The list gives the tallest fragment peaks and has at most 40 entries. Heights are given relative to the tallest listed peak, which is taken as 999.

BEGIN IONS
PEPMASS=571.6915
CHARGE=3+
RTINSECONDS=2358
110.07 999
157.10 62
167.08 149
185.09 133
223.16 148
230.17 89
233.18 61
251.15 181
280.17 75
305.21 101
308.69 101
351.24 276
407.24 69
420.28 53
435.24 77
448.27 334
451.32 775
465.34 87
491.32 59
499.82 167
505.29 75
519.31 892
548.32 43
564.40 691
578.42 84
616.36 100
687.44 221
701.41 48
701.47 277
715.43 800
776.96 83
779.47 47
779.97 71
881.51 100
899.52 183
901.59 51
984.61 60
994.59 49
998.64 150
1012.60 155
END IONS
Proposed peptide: [+304.2071]-E[+14.0157]APVPSLHLK[+304.2071]
Est. probability: 90%
Modified residues: a TMTpro tag on the N-terminus, methylation on E1 and a TMTpro tag on K10; Molecular formula: C67[13C]14H135N15[15N]4O20; Monoisotopic mass: 1712.0482 Da; Error: +2.6 ppm; Bond coverage: 8 of 9; From protein: Adipose-secreted signaling protein (ADISSP, Q9GZN8); Protein positions: 82-91; Species: Homo sapiens; Measured neutral mass: 1712.053 Da
Assignments:
  110.07 immonium H
  519.31 b2
  715.43 b4
  451.32 y1
  564.40 y2
  448.27 b1
  701.47 y3
  351.24 y3++
  687.44 a4
  899.52 b6
  251.15 internal LH
  499.82 y6++
  1012.60 b7
  998.64 y6
  167.08 internal PS-H2O
  223.16 internal LH-CO
  185.09 internal PS
  305.21 tag ion
  616.36 b3
  881.51 b6-H2O
  435.24 internal PSLH
  157.10 internal PS-CO
  984.61 a7
  491.32 a2
  420.28 a1
  994.59 b7-H2O
  548.32 internal PSLHL

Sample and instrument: Source organism: Homo sapiens. Experimental condition: material: cells; health: childhood B cell precursor acute lymphoblastic leukemia; extract: soluble protein after heat treatment; fraction: 57. Proteins were digested with trypsin. For these measurements the instrument was Q Exactive HF and fragmentation was done by HCD.